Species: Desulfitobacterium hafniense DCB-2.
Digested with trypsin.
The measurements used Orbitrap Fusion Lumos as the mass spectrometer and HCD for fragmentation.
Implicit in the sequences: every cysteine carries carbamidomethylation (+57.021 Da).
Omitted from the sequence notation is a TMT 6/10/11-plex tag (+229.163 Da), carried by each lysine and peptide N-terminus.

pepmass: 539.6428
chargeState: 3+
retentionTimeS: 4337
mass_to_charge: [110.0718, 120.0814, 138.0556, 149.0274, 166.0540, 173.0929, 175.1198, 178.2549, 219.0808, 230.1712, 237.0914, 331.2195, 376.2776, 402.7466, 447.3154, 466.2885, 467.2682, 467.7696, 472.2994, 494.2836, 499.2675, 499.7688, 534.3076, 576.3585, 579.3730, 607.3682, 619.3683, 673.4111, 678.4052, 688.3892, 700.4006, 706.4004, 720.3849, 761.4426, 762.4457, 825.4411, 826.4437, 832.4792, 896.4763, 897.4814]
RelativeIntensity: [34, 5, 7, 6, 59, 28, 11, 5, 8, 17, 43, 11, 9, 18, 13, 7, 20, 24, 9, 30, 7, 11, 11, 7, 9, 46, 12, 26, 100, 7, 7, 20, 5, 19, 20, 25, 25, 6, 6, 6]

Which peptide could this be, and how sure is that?
1. ELFSHTPEAK, probability 0.99

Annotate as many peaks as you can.
- imm H, 110.0718
- imm F, 120.0814
- cleaved tag, 230.1712
- a1, 331.2195
- y1, 376.2776
- y2, 447.3154
- b2, 472.2994
- y3, 576.3585
- b3, 619.3683
- y4, 673.4111
- a4, 678.4052
- b4-H2O, 688.3892
- b4, 706.4004

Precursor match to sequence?
theoretical_mz=539.6398; error=+5.6 ppm.